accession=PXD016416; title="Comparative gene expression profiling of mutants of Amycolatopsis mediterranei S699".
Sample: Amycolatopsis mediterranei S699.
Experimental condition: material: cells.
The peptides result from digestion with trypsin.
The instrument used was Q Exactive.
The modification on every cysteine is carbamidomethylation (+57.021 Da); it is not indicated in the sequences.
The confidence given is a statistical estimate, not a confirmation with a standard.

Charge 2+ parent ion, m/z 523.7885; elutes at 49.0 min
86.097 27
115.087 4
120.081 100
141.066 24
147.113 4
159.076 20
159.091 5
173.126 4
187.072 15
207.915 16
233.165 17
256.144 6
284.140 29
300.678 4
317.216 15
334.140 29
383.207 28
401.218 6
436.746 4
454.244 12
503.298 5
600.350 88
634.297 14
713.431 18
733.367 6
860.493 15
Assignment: ADFLPWVAK, 0.99
PTMs: none
Calculated mass: 1045.5597 Da
Share of listed intensity explained: 82%
Bonds covered: 6 of 8
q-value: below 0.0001
From protein: Peptidase (RAM_47415, A0A9R0P7U6)
Location: 277-285
Organism: Amycolatopsis mediterranei
Neutral mass: 1045.562 Da
Residues the ladder does not order: A1-D2, V7-A8
Peaks accounted for: y1 at 147.113, y3 at 317.216, y4 at 503.298, y5 at 600.350, y5++ at 300.678, y6 at 713.431, y7 at 860.493, b2 at 187.072, b3 at 334.140, a2 at 159.076, internal-PW-CO at 256.144, internal-PW at 284.140, internal-PWV at 383.207, internal-PWVA at 454.244, L/I immonium at 86.097, F immonium at 120.081, W immonium at 159.091